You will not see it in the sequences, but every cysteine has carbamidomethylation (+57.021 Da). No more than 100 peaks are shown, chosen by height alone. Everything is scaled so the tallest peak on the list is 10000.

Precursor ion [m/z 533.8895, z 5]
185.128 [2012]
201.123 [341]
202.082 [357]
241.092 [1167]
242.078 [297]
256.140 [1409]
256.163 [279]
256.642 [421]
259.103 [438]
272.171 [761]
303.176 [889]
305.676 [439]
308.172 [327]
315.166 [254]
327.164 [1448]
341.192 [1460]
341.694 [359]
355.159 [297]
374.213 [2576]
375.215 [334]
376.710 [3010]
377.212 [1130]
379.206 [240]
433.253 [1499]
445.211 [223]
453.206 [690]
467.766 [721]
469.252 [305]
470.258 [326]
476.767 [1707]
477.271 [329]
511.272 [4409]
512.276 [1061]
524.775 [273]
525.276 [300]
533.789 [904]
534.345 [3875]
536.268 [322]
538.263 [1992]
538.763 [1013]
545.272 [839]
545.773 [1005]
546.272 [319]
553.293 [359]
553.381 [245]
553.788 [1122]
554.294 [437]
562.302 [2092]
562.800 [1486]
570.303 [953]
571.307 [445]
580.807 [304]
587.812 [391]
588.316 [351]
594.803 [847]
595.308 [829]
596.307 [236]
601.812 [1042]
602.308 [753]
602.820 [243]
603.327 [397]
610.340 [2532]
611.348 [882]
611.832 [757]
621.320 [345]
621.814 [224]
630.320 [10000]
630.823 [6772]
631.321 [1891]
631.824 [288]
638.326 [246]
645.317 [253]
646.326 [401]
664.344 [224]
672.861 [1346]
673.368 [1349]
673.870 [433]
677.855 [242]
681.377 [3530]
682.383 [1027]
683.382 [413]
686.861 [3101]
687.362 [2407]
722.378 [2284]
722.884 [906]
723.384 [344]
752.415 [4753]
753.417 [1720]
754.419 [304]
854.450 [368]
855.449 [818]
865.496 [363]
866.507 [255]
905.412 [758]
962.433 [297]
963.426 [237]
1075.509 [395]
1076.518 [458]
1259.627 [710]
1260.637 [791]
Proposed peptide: AIISVHTHDDLGLAVGNSLAAVHAGAR
How sure: 99%
Mods: none; Calculated monoisotopic mass: 2664.4096 Da; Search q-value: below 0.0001; Protein's organism: Escherichia coli; Precursor neutral mass: 2664.411 Da; Stretches of unproven order: A1-I2, I3-D10, G16-N17, G25-R27
Peaks accounted for:
| m/z | ion |
|---|---|
| 630.320 | b12 2+ |
| 630.823 | b12 2+ iso1 |
| 752.415 | y8 |
| 511.272 | y5 |
| 681.377 | y7 |
| 686.861 | b13 2+ |
| 376.710 | y8 2+ |
| 374.213 | y4 |
| 610.340 | y6 |
| 687.362 | b13 2+ iso1 |
| 722.378 | b14 2+ |
| 562.302 | y12 2+ |
| 185.128 | b2 |
| 631.321 | b12 2+ iso2 |
| 753.417 | y8 iso1 |
| 476.767 | y10 2+ |
| 433.253 | y9 2+ |
| 562.800 | y12 2+ iso1 |
| 341.192 | y7 2+ |
| 256.140 | y5 2+ |
| 241.092 | internal-GNS-H2O |
| 377.212 | y8 2+ iso1 |
| 553.788 | y12-NH3 2+ |
| 512.276 | y5 iso1 |
| 601.812 | b11 2+ |
| 682.383 | y7 iso1 |
| 545.773 | b10 2+ iso1 |
| 722.884 | b14 2+ iso1 |
| 303.176 | y3 |
| 611.348 | y6 iso1 |
| 545.272 | b10 2+ |
| 1260.637 | b12 iso1 |
| 611.832 | y13 2+ |
| 467.766 | y10-H2O 2+ |
| 1259.627 | b12 |
| 305.676 | y6 2+ |
| 259.103 | internal-GNS |
| 554.294 | y12-NH3 2+ iso1 |
| 256.642 | y5 2+ iso1 |
| 865.496 | y9 |
| 341.694 | y7 2+ iso1 |
| 553.293 | y12-H2O 2+ |
| 202.082 | internal-NS |
| 621.320 | b12-H2O 2+ |
| 723.384 | b14 2+ iso2 |
| 201.123 | internal-IS |
| 375.215 | y4 iso1 |
| 477.271 | y10 2+ iso1 |
| 308.172 | internal-AVH |
| 536.268 | b10-H2O 2+ |
| 546.272 | b10 2+ iso2 |
| 754.419 | y8 iso2 |
| 525.276 | y11-NH3 2+ |
| 631.824 | b12 2+ iso3 |
| 256.163 | internal-LAA |
| 866.507 | y9 iso1 |
| 315.166 | internal-NSL |
| 677.855 | b13-H2O 2+ |
| 379.206 | internal-AAVH |
| 664.344 | y7-NH3 |
Likely also present: IATDPFVGNLTFFR [z=3] - y3 469.252, y4 570.303, y5 683.382, y7 854.450

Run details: Species in the dataset: Escherichia coli and Bacillus subtilis subsp. subtilis 6051-HGW. Recorded for this sample: strain: K12; material: cells; medium: M9 minimal medium with glucose; treatment: glucose-2-13C labeling; dose: 0% 13C2 glucose (natural abundance). Cleaved with trypsin. Recorded with HCD fragmentation (instrument: Q Exactive Plus).